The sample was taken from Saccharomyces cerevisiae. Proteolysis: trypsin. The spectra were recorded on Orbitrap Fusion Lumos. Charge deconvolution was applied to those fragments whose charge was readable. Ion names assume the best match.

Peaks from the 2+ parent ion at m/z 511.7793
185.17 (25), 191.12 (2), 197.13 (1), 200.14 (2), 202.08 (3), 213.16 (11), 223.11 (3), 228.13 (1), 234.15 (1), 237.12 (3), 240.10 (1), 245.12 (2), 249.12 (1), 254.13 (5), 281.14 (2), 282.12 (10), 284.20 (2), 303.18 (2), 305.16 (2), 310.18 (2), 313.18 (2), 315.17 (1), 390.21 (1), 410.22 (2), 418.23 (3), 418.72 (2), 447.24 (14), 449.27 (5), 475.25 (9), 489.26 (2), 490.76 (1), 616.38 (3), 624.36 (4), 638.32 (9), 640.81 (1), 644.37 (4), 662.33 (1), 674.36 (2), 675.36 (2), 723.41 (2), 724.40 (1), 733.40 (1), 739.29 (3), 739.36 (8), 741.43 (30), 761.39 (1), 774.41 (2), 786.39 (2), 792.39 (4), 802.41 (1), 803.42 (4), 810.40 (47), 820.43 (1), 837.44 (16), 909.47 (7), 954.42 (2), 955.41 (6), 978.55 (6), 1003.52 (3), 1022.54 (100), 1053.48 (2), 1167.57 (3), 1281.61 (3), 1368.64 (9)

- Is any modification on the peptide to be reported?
  No, there is none to report.

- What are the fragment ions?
  234.15 is y2; 418.23 is y4; 475.25 is y5; 638.32 is y6; 739.36 is y7; 810.40 is y8; 909.47 is y9; 213.16 is b2; 284.20 is b3; 792.39 is y8-H2O; 185.17 is a2; 1022.54 is prec

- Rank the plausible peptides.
  IVATYGPSSK (secure)

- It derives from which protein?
  Prephenate dehydrogenase [NADP(+)] (TYR1, P20049), residues 88 to 97.

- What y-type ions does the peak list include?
  y2, y4, y5, y6, y7, y8 and y9.

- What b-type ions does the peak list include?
  b2 and b3.